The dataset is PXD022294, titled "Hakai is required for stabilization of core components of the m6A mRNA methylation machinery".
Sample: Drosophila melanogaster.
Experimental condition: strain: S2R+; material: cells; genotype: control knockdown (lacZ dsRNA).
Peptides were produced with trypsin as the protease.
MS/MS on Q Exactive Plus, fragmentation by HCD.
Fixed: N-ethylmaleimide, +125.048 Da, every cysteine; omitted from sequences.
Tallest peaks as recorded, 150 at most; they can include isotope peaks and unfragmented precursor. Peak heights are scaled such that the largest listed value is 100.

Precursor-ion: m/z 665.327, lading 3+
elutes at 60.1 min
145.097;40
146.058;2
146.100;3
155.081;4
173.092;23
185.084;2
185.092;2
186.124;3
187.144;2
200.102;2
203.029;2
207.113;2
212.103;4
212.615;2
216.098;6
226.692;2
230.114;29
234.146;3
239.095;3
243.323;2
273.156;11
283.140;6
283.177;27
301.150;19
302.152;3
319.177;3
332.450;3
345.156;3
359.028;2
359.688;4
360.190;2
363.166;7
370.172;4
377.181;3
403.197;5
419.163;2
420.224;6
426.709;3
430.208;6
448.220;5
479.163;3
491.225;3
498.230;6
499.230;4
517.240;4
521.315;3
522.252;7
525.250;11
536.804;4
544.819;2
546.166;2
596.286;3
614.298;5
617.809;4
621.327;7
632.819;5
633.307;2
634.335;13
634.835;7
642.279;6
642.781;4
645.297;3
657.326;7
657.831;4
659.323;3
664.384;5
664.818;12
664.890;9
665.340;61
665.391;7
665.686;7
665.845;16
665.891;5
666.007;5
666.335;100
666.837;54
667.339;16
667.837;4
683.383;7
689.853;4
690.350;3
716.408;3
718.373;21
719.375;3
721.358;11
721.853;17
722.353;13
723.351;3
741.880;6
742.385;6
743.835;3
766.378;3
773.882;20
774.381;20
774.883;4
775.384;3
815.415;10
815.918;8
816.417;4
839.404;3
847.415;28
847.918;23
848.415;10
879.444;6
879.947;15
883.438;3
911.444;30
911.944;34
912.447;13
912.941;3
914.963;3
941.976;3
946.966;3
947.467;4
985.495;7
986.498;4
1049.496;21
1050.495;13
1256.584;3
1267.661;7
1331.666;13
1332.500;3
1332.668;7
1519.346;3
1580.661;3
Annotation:
234.146	y2
522.252	y6
621.327	y7
718.373	y8
359.688	y8^2
1049.496	y11
525.250	y11^2
617.809	y13^2
1331.666	y14
773.882	y16^2
847.415	y17^2
911.444	y19^2
946.966	y20^2
173.092	b2
230.114	b3
301.150	b4
448.220	b5
360.190	y4-H2O
985.495	y11-CH4SO
1267.661	y14-CH4SO
657.326	y14-H2O^2
721.358	y15-H2O^2
721.853	y15-NH3^2
741.880	y16-CH4SO^2
815.415	y17-CH4SO^2
879.444	y19-CH4SO^2
914.963	y20-CH4SO^2
155.081	b2-H2O
212.103	b3-H2O
283.140	b4-H2O
430.208	b5-H2O
517.240	b6-H2O
645.297	b7-H2O
145.097	a2
273.156	a4
420.224	a5
659.323	precursor-H2O^3
185.092	int(PS)
186.124	int(GK)
200.102	int(AGA)
216.098	int(SQ)
283.177	int(PGK)
345.156	int(FSQ-H2O)
363.166	int(FSQ)
370.172	int(SQPG)
614.298	int(PGKPSM[Oxidation])
146.100	a2 iso1
302.152	b4 iso1
657.831	y14-H2O^2 iso1
719.375	y8 iso1
722.353	y15-NH3^2 iso1
742.385	y16-CH4SO^2 iso1
774.381	y16^2 iso1
774.883	y16^2 iso2
775.384	y16^2 iso3
815.918	y17-CH4SO^2 iso1
816.417	y17-CH4SO^2 iso2
847.918	y17^2 iso1
848.415	y17^2 iso2
911.944	y19^2 iso1
912.447	y19^2 iso2
912.941	y19^2 iso3
947.467	y20^2 iso1
986.498	y11-CH4SO iso1
1050.495	y11 iso1
1332.668	y14 iso1
Hits:
1. TAGAFSQPGKPSM[Oxidation]PVGSGSSK: 99%
Modified residues: oxidation on M13
Elemental formula: C84H136N24O30S
Theoretical neutral mass: 1992.9575 Da
Explained intensity: 58%
Cleavages seen: 12 of 20